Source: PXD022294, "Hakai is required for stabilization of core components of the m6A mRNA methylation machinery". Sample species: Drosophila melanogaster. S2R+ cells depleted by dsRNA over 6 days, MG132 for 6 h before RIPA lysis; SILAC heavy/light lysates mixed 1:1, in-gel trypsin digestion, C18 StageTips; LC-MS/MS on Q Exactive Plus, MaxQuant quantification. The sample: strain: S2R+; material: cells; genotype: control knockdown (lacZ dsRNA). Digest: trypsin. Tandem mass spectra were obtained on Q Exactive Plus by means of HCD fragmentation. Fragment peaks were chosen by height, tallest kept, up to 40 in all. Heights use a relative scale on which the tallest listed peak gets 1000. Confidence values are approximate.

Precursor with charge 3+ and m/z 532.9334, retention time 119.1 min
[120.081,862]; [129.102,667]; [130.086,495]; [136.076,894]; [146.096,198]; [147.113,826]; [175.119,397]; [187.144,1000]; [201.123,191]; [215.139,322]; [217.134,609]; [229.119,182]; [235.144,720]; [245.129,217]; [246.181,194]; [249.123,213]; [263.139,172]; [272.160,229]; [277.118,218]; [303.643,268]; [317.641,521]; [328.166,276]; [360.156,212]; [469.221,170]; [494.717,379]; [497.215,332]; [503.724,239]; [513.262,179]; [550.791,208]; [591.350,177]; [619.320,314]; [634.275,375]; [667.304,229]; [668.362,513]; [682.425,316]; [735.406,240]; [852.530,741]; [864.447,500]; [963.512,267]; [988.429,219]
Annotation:
  147.113 y1
  246.181 y2
  591.350 y5
  735.406 y7
  864.447 y8
  963.512 y9
  550.791 y10 2+
  619.320 y11 2+
  245.129 b2
  360.156 b3
  497.215 b4
  634.275 b5
  317.641 b5 2+
  503.724 b9 2+
  129.102 y1-H2O
  130.086 y1-NH3
  988.429 b9-H2O
  494.717 b9-H2O 2+
  667.304 b12-H2O 2+
  146.096 a1
  217.134 a2
  469.221 a4
  201.123 int(TV)
  229.119 int(VE)
  249.123 int(FT)
  120.081 imm F
Ranking:
#1 (+26)-FADHHVEGSPFTVK (0.85)
#2 something else (0.15)
Modifications: an acetaldehyde adduct on the N-terminus; Theoretical neutral mass: 1595.7732 Da; Mass error: +3.2 ppm; Share of listed intensity explained: 59%; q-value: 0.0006; Measured neutral mass: 1595.778 Da; Stretches of unproven order: F1-A2, G8-S9, P10-T12